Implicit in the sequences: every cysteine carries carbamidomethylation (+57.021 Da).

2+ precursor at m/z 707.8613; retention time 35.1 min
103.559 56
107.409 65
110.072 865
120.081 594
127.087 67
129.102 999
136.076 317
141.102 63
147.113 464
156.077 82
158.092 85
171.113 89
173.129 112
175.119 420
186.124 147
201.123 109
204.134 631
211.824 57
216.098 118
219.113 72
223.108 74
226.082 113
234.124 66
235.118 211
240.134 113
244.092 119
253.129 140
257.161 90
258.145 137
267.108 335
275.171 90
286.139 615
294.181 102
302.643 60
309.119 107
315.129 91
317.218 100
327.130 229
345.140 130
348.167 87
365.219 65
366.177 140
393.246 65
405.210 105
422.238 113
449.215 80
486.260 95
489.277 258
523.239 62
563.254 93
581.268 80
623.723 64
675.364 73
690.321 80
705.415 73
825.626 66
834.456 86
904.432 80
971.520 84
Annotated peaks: 129.102 y1-18, 110.072 immonium H, 204.134 y2, 147.113 y1, 327.130 b3-18, 186.124 y2-18, 366.177 VHE internal, 258.145 SIG internal, 345.140 b3, 244.092 b2, 216.098 a2, 226.082 b2-18, 240.134 SIG-18 internal, 317.218 y3, 486.260 y9^2+, 563.254 b5-18, 348.167 VHE-18 internal, 834.456 y8, 971.520 y9, 581.268 b5, 705.415 y7
What it could be:
* ENTVHEVTTSIGK - 99%
Mods: none; Calculated monoisotopic mass: 1413.7100 Da; Precursor mass error: -1.4 ppm; Bond coverage: 8 of 12; Protein: Glycogen [starch] synthase isoform 2 (GSY2, P27472); Position in protein: 379-391; Organism: Saccharomyces cerevisiae; Observed mass: 1413.708 Da

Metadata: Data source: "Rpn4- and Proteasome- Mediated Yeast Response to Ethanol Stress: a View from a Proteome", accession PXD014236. The origin of the sample is Saccharomyces cerevisiae. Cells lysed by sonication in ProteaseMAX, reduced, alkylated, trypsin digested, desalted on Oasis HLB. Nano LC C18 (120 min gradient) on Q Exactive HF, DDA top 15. Sample details: medium: YPD. For digestion, trypsin was used. Note that the instrument was Q Exactive HF.